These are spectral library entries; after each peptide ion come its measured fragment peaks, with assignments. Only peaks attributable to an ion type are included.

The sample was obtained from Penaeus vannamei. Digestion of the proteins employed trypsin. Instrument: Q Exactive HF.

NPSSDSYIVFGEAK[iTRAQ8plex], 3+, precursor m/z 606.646
102.055 16 imm. E
136.076 29 imm. Y
187.071 17 internal GE
205.097 26 internal FG
212.102 12 b2
305.209 26 cleaved tag
334.139 12 internal FGE
387.150 23 internal PSSD
451.315 100 y1
522.354 67 y2
588.220 12 b6
651.392 14 y3
708.419 53 y4
733.279 18 b7-H2O
734.270 15 b7-NH3
751.289 27 b7
846.362 12 b8-H2O
847.353 12 b8-NH3
855.485 24 y5
864.371 29 b8
How sure: confident, 99%

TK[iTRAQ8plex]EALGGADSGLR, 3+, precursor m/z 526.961
102.055 18 imm. E
173.091 7 internal EA-CO
175.118 14 y1
201.087 10 internal EA
267.680 10 b2 2+
305.210 23 cleaved tag
332.201 21 b3 2+
345.221 4 y3
415.232 4 y4-NH3
432.255 46 y4
517.324 14 b2-NH3
534.352 18 b2
547.283 11 y5
562.347 5 internal K[iTRAQ8plex]E
618.321 5 y6
663.396 17 b3
675.340 23 y7
706.439 4 a4
715.335 5 y8-NH3
732.362 100 y8
734.438 16 b4
845.445 28 y9
916.486 8 y10
How sure: confident, 99%